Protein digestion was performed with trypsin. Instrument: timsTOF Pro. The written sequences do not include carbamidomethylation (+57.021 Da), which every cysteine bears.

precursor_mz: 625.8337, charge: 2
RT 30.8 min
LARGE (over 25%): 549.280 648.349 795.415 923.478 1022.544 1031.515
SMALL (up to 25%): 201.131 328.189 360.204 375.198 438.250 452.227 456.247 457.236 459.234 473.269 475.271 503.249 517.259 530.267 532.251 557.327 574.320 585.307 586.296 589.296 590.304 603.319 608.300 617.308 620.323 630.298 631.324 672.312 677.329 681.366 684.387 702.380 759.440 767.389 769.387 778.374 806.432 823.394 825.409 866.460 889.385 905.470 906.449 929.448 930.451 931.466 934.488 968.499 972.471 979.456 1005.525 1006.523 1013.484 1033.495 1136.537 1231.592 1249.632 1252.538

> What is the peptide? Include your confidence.
DIVQFVPYNR
Conf.: 0.99

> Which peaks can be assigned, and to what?
mz,ion
328.189,b3
452.227,y3
456.247,b4
532.251,y4-NH3
549.280,y4
585.307,b5-H2O
603.319,b5
631.324,y5-NH3
648.349,y5
702.380,b6
795.415,y6
906.449,y7-NH3
923.478,y7
1005.525,y8-NH3
1022.544,y8
Likely co-fragmented peptide: AFTYFM(ox)LGGAR (2+), giving y6 620.323, b5 630.298, y7 767.389, y8 930.451